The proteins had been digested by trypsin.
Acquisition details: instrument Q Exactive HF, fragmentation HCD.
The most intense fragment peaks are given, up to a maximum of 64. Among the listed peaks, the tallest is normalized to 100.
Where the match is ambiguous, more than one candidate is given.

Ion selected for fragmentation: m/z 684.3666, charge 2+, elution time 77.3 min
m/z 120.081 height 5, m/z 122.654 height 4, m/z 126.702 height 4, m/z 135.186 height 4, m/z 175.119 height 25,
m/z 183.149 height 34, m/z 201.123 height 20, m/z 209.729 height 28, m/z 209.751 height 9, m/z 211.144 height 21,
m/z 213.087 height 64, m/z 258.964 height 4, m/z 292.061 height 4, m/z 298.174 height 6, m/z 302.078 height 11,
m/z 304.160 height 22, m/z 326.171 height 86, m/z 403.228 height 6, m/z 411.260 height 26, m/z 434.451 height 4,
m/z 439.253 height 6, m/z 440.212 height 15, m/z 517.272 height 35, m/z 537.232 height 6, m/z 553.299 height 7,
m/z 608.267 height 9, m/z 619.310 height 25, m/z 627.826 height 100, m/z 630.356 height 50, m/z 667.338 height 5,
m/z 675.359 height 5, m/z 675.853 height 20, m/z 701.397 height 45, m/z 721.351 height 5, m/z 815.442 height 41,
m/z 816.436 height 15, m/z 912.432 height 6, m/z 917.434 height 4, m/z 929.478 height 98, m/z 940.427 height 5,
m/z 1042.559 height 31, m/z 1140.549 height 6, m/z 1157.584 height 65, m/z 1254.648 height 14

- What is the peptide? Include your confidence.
  LPDINNALNVER, 99%

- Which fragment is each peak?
  175.119,y1
183.149,a2
211.144,b2
213.087,internal PD
298.174,a3
304.160,y2
326.171,b3
403.228,y3
411.260,a4
439.253,b4
440.212,internal PDIN
517.272,y4
553.299,b5
619.310,y11-NH3^2
627.826,y11^2
630.356,y5
667.338,b6
675.359,prec-H2O^2
675.853,prec-NH3^2
701.397,y6
721.351,b7-NH3
815.442,y7
929.478,y8
1042.559,y9
1140.549,y10-NH3
1157.584,y10
1254.648,y11

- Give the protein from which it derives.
  ATP synthase subunit beta (atpD, A0A3S6QPJ3, Liquorilactobacillus hordei), residues 24 to 35.

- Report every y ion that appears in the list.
  y1, y2, y3, y4, y5, y6, y7, y8, y9, y10 and y11.

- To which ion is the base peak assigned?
  Peak at m/z 627.826, assigned y11^2: the last 11 residues (PDINNALNVER), charge 2+.

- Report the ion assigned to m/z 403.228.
  The ion y3 accounts for m/z 403.228: the last 3 residues (VER), charge 1+.